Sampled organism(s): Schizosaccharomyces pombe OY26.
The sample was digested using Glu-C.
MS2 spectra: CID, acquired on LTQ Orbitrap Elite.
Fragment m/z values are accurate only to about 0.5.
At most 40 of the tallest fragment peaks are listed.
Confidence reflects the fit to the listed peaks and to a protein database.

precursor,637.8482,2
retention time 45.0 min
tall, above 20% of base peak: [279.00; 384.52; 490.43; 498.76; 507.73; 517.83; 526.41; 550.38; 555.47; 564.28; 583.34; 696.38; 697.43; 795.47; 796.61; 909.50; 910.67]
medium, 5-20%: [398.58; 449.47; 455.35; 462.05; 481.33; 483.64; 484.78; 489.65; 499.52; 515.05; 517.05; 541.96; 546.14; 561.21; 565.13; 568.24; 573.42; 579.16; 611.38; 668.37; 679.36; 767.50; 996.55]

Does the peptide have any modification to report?
Nope.

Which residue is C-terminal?
Glutamate, written E.

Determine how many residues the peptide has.
Residues: 11.

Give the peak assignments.
y2	279.00
b8++	455.35
b9++	498.76
y5-H2O	561.21
b10++	564.28
y5	579.16
b5	583.34
a6	668.37
b6-NH3	679.36
b6	696.38
b6 13C	697.43
a7	767.50
b7	795.47
b7 13C	796.61
b8	909.50
b8 13C	910.67
b9	996.55

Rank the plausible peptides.
#1 KVRQAIVNSME 99%